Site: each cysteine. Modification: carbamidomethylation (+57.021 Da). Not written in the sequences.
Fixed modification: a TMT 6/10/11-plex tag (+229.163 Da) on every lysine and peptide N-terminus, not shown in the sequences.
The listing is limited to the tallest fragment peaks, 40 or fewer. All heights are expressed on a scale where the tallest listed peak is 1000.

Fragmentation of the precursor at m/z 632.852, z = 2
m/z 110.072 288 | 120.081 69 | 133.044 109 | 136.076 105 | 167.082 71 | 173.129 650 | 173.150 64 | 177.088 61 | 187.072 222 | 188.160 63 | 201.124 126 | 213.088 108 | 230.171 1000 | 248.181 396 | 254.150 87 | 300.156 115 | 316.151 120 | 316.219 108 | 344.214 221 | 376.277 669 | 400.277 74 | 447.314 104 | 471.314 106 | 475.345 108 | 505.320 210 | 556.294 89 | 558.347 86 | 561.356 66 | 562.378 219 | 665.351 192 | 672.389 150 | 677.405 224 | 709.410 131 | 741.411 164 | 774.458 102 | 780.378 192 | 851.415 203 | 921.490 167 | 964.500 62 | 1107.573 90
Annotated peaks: no assignments
Top candidate: no confident match
Measured neutral mass: 1263.689 Da

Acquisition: Material from Mus musculus was analysed. Recorded for this sample: strain: C57BL/6J; material: pancreatic islets.